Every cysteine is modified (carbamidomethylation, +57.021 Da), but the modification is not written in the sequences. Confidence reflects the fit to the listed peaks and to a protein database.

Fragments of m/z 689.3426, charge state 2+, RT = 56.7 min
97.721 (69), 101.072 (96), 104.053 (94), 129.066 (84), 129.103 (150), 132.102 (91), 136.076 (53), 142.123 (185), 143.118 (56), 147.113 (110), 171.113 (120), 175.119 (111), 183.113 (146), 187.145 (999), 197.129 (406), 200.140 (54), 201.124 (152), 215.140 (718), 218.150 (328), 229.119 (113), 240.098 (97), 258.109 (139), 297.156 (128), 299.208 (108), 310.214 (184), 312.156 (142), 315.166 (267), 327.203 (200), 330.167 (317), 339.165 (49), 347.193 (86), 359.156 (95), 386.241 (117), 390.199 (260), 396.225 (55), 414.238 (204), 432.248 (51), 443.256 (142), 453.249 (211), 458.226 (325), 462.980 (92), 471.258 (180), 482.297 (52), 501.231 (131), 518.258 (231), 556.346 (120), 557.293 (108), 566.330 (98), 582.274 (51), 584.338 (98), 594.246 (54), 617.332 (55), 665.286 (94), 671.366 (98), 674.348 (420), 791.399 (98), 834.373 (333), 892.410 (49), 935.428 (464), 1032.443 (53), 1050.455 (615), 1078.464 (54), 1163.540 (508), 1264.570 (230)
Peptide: ITLDTCGVQGDAK
ID confidence: very high
Also possible: n/a
Modifications: only the fixed ones | Chemical formula: C56H96N16O22S | Bonds covered: 10 of 12 | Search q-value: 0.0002 | Source protein: FERM domain-containing protein (NEMVEDRAFT_v1g212713, A7SIB3) | Neutral mass: 1376.671 Da | Stretches of unproven order: I1-T2, G10-D11
Ion assignments:
* 147.113 = y1
* 218.150 = y2
* 390.199 = y4
* 518.258 = y5
* 617.332 = y6
* 674.348 = y7
* 834.373 = y8
* 935.428 = y9
* 1050.455 = y10
* 1163.540 = y11
* 582.274 = y11^2
* 215.140 = b2
* 129.103 = y1-H2O
* 200.140 = y2-H2O
* 201.124 = y2-NH3
* 315.166 = y3-H2O
* 501.231 = y5-NH3
* 1032.443 = y10-H2O
* 197.129 = b2-H2O
* 310.214 = b3-H2O
* 187.145 = a2
* 229.119 = internal LD
* 312.156 = internal TLD-H2O
* 330.167 = internal TLD
* 101.072 = imm Q

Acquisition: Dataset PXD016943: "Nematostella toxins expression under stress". The sample derives from Nematostella vectensis. Sample details: material: whole polyps (3 females pooled); strain: North Carolina population; treatment: control (20 °C, normal conditions). The protein sample was treated with trypsin for digestion. Which instrument and fragmentation? Q Exactive and HCD.